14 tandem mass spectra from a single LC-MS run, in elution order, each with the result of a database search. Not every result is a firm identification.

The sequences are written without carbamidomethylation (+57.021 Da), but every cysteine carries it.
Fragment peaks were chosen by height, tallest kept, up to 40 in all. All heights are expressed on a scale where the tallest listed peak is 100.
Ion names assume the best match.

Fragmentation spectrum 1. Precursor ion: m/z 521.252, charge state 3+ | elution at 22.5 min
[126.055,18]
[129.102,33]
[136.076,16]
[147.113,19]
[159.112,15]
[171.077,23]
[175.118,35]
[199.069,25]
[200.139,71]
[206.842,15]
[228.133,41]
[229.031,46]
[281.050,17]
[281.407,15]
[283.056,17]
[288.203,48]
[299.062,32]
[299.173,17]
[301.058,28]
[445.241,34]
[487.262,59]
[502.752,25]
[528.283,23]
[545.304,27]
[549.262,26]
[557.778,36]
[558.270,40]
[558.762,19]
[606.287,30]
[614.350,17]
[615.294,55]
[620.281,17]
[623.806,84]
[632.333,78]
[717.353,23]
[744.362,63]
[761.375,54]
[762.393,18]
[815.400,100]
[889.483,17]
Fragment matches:
ion	m/z
y1	175.118
b2-H2O	199.069
y2	288.203
y7^2+	445.241
y8^2+	502.752
y4-NH3	528.283
y4	545.304
y9-H2O^2+	557.778
y9-NH3^2+	558.270
y10-NH3^2+	615.294
y10^2+	623.806
y5	632.333
y6-NH3	744.362
y6	761.375
y7	889.483
Best hit: ESVNQDKESQELR (99%)
Share of listed intensity explained: 47% | Backbone bonds with an ion: 8 of 12 | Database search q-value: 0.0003 | Protein match: Zinc finger protein 318 (ZNF318, Q5VUA4)

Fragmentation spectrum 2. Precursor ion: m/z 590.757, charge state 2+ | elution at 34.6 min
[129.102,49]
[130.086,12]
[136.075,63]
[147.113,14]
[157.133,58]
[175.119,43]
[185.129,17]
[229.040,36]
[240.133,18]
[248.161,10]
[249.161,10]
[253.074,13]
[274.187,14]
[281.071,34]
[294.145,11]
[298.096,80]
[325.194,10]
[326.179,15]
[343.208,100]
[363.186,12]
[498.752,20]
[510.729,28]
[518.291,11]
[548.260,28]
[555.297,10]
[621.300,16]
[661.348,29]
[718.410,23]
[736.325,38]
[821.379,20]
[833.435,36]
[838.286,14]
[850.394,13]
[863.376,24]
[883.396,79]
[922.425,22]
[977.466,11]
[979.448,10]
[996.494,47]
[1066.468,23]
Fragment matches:
ion	m/z
y1	175.119
y4	548.260
y5	661.348
y6	821.379
y7	922.425
Best hit: EETCINVCR (90%)
Share of listed intensity explained: 13% | Backbone bonds with an ion: 5 of 8 | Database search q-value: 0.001 | Protein match: Kalirin (KALRN, O60229)
Probable co-eluting peptide: CHFDYDPAR/2 at m/z 590.74, with b2 298.096, y3 343.208, y5 621.300, y6 736.325, b6 838.286, y7 883.396

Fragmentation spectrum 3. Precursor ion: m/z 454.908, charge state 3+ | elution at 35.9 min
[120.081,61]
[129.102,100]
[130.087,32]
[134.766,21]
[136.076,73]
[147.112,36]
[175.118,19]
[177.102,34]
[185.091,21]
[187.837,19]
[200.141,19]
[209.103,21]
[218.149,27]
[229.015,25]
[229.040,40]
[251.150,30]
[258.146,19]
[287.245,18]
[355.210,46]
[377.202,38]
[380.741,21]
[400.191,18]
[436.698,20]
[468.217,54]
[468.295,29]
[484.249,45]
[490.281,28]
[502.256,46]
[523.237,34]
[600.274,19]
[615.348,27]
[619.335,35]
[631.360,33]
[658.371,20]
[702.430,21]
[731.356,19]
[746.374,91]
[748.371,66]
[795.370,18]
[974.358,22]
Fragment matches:
ion	m/z
y1-H2O	129.102
y1-NH3	130.087
y1	147.112
y2-H2O	258.146
y3	377.202
b6-H2O	484.249
y4	490.281
b6	502.256
b7	615.348
y5	619.335
y6-NH3	731.356
y6	748.371
Best hit: KSGGATIEELTEK (99%)
Share of listed intensity explained: 36% | Backbone bonds with an ion: 6 of 12 | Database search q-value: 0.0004 | Protein match: Protein SON (SON, P18583)

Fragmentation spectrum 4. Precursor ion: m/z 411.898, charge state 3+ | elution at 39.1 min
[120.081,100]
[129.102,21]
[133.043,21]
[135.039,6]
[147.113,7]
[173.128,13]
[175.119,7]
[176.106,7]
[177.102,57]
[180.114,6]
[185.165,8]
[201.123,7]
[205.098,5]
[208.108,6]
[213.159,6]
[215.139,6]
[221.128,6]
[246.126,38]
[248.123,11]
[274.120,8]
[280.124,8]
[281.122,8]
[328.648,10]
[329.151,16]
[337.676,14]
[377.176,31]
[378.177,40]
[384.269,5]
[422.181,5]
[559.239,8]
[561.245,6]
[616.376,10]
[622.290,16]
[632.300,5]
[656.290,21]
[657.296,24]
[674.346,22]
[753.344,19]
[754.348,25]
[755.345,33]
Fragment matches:
ion	m/z
immonium F	120.081
y1	175.119
a2	221.128
y5^2+	337.676
y5	674.346
Best hit: FTLVVPHQHR (60%); else something else (40%)
Probable co-eluting peptide: GFCLPPHCSR/3 at m/z 410.85, with b2 205.098, y3 422.181, y4 559.239, y5 656.290, y6 753.344

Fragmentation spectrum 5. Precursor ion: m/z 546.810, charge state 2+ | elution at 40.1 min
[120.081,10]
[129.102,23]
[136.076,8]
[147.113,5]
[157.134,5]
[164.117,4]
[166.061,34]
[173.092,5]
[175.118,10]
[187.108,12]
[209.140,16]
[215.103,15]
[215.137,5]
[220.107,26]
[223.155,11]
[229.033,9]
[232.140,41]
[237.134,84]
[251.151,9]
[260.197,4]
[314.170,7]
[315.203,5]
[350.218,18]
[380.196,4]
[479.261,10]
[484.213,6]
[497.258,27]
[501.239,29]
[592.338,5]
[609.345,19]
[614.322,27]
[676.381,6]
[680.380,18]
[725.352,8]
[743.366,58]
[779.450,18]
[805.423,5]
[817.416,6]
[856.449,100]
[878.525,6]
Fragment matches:
ion	m/z
y1	175.118
a2	187.108
b2	215.103
b3	314.170
y5	609.345
y6	680.380
y7	779.450
b8	805.423
y8	878.525
Best hit: DVVVAPSHLR (99%)
Share of listed intensity explained: 15% | Backbone bonds with an ion: 6 of 9 | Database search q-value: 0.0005 | Protein match: RIMS-binding protein 2 (RIMBP2, O15034)
Probable co-eluting peptide: VHIEIGPDGR/2 at m/z 546.79, with y2 232.140, b2 237.134, b3 350.218, b4 479.261, y5 501.239, y6 614.322, y7 743.366, y8 856.449

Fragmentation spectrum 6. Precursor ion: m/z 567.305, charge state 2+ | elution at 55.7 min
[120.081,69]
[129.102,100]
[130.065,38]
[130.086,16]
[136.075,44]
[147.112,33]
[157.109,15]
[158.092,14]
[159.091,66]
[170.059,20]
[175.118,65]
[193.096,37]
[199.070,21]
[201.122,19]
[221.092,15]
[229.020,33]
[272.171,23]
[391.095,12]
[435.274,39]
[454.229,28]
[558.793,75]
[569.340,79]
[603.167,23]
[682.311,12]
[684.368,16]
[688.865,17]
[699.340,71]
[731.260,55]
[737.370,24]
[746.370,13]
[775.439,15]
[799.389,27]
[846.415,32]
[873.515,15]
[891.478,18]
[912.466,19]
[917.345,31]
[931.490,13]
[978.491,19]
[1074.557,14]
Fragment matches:
ion	m/z
immonium F	120.081
y1-H2O	157.109
y1-NH3	158.092
y1	175.118
y3	435.274
p-NH3^2+	558.793
b6-NH3	682.311
b6	699.340
b7	846.415
Best hit: RQGLEDFLR (90%)
Share of listed intensity explained: 30% | Backbone bonds with an ion: 3 of 8 | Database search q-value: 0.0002 | Protein match: Sorting nexin-10 (SNX10, Q9Y5X0)

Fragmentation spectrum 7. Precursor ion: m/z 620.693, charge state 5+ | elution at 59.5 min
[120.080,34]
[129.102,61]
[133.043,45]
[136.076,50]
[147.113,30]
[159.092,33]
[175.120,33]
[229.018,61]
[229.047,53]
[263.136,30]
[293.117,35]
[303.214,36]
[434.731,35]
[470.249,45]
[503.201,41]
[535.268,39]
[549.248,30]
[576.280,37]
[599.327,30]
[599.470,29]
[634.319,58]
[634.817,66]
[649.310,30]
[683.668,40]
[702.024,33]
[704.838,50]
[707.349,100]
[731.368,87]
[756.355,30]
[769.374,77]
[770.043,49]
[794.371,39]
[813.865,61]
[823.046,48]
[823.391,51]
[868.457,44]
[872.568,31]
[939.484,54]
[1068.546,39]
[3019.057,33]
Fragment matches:
ion	m/z
immonium C(cam)	133.043
immonium Y	136.076
immonium W	159.092
y1	175.120
b2	293.117
y2	303.214
y6^2+	434.731
y7^2+	470.249
b5	634.319
y17^3+	683.668
y18^3+	707.349
y20^3+	769.374
y6	868.457
y7	939.484
y8	1068.546
Best hit: EYVELCDAAGRPDQEVAQEAWQNHKR (90%)
Share of listed intensity explained: 40% | Backbone bonds with an ion: 10 of 25 | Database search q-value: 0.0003 | Protein match: Ubiquitin carboxyl-terminal hydrolase 11 (USP11, P51784)

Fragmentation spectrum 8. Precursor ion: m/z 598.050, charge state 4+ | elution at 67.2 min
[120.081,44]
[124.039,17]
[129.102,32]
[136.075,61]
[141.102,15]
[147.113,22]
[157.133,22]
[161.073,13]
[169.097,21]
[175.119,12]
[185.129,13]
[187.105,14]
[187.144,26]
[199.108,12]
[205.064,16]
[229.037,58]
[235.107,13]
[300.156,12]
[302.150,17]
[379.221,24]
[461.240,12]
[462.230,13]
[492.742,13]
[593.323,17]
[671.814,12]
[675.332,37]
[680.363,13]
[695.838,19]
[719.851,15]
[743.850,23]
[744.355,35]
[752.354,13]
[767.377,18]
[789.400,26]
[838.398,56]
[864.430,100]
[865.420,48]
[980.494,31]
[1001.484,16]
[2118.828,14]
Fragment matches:
ion	m/z
immonium F	120.081
immonium Y	136.075
y1	175.119
b2-NH3	199.108
b3-NH3	300.156
b5	461.240
y5	593.323
b7	675.332
y13^2+	719.851
y7	767.377
b8	838.398
y8	864.430
Best hit: KSTGSVDYLALDFQPSSPSPHR (90%)
Share of listed intensity explained: 40% | Backbone bonds with an ion: 8 of 21 | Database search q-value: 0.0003 | Protein match: GRB2-associated-binding protein 2 (GAB2, Q9UQC2)

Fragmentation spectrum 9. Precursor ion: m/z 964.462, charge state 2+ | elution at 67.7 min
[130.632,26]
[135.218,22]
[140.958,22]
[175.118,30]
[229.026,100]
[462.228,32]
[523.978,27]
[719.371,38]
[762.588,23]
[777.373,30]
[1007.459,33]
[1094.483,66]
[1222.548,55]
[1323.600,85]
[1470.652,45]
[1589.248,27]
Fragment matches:
ion	m/z
y1	175.118
y4	462.228
y7	719.371
y9	1007.459
y10	1094.483
y11	1222.548
y12	1323.600
y13	1470.652
Best hit: GLVSTFTQSCQGSLSEAR (90%)
Share of listed intensity explained: 58% | Backbone bonds with an ion: 8 of 17 | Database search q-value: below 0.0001 | Protein match: Kinesin-like protein KIFC2 (KIFC2, Q96AC6)

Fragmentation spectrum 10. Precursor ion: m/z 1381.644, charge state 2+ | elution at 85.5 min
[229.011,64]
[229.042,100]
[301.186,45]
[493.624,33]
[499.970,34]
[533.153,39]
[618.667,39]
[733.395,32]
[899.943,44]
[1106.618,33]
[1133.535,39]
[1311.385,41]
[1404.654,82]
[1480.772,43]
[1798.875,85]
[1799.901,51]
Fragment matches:
ion	m/z
y3	301.186
y18^2+	899.943
y11	1133.535
y14	1404.654
y18	1798.875
Best hit: AYSYFASSSPPLSPSSPSESPTFSPGK (60%); else something else (40%)

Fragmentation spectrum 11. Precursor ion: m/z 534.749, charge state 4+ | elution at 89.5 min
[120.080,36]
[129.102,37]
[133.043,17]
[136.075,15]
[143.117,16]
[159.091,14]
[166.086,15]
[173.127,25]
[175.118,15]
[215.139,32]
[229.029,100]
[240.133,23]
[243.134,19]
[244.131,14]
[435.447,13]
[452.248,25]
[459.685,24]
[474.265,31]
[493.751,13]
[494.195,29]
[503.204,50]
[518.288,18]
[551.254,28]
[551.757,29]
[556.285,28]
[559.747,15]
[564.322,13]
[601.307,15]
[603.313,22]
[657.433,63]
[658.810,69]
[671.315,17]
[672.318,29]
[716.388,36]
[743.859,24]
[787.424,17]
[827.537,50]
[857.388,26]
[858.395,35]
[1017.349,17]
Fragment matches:
ion	m/z
immonium C(cam)	133.043
y1	175.118
b8^2+	459.685
y4	474.265
b9-H2O^2+	494.195
b9^2+	503.204
b10^2+	559.747
y11-NH3^2+	601.307
y5	603.313
y12-NH3^2+	658.810
y6	716.388
y7	787.424
y16-H2O^2+	858.395
Best hit: HQHDGDLDSLACALEEIGR (90%)
Share of listed intensity explained: 34% | Backbone bonds with an ion: 8 of 18 | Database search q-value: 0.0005 | Protein match: Netrin receptor UNC5D (UNC5D, Q6UXZ4)

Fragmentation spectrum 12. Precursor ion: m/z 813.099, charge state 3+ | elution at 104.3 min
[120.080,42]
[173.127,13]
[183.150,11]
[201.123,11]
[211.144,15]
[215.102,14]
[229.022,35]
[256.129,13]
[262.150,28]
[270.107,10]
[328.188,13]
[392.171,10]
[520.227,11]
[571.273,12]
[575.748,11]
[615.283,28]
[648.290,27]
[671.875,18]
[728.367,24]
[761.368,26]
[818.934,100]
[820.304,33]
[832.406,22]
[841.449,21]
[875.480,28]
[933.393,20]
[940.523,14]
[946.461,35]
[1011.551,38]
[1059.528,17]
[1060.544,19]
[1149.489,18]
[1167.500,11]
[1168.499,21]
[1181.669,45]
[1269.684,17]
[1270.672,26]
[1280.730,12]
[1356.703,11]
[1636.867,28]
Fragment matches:
ion	m/z
int(LS-CO)	173.127
int(LP-CO)	183.150
int(LS)	201.123
int(LP)	211.144
b2	215.102
y2	262.150
int(PGD)	270.107
b3	328.188
b6-H2O	571.273
y5	615.283
y6	728.367
y16^2+	818.934
y7	841.449
y17^2+	875.480
y8	940.523
y9	1011.551
y11	1181.669
y12	1280.730
y16	1636.867
Best hit: VDLSSSVLPGDSVGLAVILHTDSR (99%)
Share of listed intensity explained: 51% | Backbone bonds with an ion: 12 of 23 | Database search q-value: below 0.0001 | Protein match: E3 ubiquitin-protein ligase parkin (PRKN, O60260)
Probable co-eluting peptide: HSTYDTDLFSPLLNAIQQGCR/3 at m/z 812.72, with y3 392.171, y4 520.227, y5 648.290, y6 761.368, b7 820.304, y7 832.406, b8 933.393, y9 1059.528, b10 1167.500, y12 1356.703

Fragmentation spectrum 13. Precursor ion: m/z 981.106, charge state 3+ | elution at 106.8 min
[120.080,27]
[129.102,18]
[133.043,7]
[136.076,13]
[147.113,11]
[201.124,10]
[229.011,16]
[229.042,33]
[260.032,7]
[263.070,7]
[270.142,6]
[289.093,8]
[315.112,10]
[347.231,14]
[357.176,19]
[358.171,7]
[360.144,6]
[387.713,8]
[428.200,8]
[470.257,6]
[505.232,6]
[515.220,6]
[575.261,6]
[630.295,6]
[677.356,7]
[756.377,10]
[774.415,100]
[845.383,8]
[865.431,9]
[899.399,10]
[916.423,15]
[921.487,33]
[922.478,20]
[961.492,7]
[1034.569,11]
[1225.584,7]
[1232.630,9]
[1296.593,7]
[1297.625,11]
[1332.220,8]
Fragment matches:
ion	m/z
immonium F	120.080
y1-H2O	129.102
immonium C(cam)	133.043
immonium Y	136.076
y1	147.113
a2	201.124
int(M(+15.99)D)	263.070
int(PGC)	315.112
y3	347.231
b3	357.176
y7^2+	387.713
b4	470.257
b5	630.295
y6	677.356
y7	774.415
b8	845.383
b9-NH3	899.399
b9	916.423
y8	921.487
y9	1034.569
Best hit: VEQLCSGAAYCQFM(+15.99)DMLFPGCISLK (55%); else VEQLCSGAAYCQFMDM(+15.99)LFPGCISLK (35%)
Protein match: Microtubule-associated protein RP/EB family member 2 (MAPRE2, Q15555)

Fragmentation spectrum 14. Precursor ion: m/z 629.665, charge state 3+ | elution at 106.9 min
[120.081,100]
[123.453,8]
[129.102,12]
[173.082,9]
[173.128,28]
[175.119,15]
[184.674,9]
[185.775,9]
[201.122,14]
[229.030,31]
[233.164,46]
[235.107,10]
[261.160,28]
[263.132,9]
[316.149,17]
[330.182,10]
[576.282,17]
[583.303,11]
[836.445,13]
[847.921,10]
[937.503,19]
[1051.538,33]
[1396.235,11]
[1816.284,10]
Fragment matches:
ion	m/z
immonium F	120.081
int(LS-CO)	173.128
y1	175.119
int(LS)	201.122
a2	233.164
b2	261.160
int(SID)	316.149
b3-H2O	330.182
y4	576.282
b7	836.445
b14-H2O^2+	847.921
y7	937.503
b9	1051.538
Best hit: FLSIDFLNTFLHTYR (90%)
Share of listed intensity explained: 73% | Backbone bonds with an ion: 6 of 14 | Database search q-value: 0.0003 | Protein match: Ras-specific guanine nucleotide-releasing factor 2 (RASGRF2, O14827)

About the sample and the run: The origin of the sample is Homo sapiens. Sample conditions: material: frontal cortex; clinical group: Alzheimer's disease. Digest: trypsin. The instrument was Orbitrap Eclipse, and the fragmentation method was HCD.